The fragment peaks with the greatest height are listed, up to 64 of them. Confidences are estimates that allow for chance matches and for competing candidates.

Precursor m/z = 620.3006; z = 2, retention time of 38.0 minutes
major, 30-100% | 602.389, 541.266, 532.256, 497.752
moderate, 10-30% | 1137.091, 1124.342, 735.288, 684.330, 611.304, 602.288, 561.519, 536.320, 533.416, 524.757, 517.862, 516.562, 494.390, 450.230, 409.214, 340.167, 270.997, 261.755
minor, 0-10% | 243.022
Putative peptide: no confident match
Precursor neutral mass: 1238.587 Da

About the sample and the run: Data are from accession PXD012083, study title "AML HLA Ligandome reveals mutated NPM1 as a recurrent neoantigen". The sample is from Homo sapiens. The study profiles HLA class I and class II (HLA-DR) ligandomes of primary acute myeloid leukemia tumor samples and two AML cell lines to look for endogenous neoantigens from recurrent shared mutations such as NPM1. Thirteen patient PBMC samples were each measured three times with complementary acquisition methods on an Orbitrap Elite, and the cell lines were measured on a Fusion Lumos. Sample conditions: material: peripheral blood mononuclear cells; clinical group: acute myeloid leukemia; extract: HLA-bound peptides (immunoprecipitation). The peptides under study were measured in the absence of a protease digestion step. Peptide fragmentation: CID.